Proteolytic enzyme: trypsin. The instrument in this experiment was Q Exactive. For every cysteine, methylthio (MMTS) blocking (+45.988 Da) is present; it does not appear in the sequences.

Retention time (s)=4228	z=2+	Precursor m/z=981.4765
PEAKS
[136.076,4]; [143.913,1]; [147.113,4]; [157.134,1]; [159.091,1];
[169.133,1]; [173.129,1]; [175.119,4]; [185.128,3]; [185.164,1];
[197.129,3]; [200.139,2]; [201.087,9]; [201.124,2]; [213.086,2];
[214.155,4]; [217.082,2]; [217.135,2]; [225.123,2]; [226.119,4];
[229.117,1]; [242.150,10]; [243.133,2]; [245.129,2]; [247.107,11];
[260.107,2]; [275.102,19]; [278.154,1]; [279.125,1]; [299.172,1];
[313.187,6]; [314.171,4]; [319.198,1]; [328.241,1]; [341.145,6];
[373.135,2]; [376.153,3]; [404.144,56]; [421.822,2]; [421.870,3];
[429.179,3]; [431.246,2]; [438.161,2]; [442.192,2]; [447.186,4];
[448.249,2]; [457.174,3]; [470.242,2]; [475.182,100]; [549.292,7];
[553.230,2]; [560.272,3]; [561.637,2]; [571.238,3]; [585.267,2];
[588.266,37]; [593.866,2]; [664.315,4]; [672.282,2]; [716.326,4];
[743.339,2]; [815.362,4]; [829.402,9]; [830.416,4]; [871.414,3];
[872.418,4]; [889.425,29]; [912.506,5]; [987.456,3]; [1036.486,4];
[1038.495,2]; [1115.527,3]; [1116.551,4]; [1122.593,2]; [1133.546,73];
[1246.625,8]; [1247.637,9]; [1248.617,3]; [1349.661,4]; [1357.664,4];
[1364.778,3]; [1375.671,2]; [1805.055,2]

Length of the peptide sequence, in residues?
Number of residues: 17.

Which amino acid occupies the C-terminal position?
Lysine (K).

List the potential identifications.
[-17.0265]-QYEALQIPFPQDTETAK (firm, 99%)

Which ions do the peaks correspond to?
147.113 = y1 | 319.198 = y3 | 549.292 = y5 | 664.315 = y6 | 889.425 = y8 | 1036.486 = y9 | 1133.546 = y10 | 1246.625 = y11 | 275.102 = b2 | 404.144 = b3 | 475.182 = b4 | 588.266 = b5 | 716.326 = b6 | 829.402 = b7 | 200.139 = y2-H2O | 201.124 = y2-NH3 | 871.414 = y8-H2O | 1115.527 = y10-H2O | 1357.664 = y12-NH3 | 457.174 = b4-H2O | 571.238 = b5-NH3 | 247.107 = a2 | 376.153 = a3 | 447.186 = a4 | 560.272 = a5 | 157.134 = internal AL-CO | 185.128 = internal AL | 201.087 = internal EA | 214.155 = internal LQ-CO | 217.082 = internal DT | 217.135 = internal PF-CO | 226.119 = internal PQ | 242.150 = internal LQ | 245.129 = internal PF | 313.187 = internal ALQ | 314.171 = internal EAL | 341.145 = internal PQD | 442.192 = internal PQDT | 470.242 = internal PFPQ | 585.267 = internal PFPQD | 672.282 = internal PQDTET | 136.076 = imm. Y | 1247.637 = y11 isotope

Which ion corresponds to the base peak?
That peak, m/z 475.182, is b4: the first 4 residues (QYEA), charge 1+.

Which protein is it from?
ATP synthase subunit d, mitochondrial (LOC103510015, Q0PXU6), residues 73 to 89.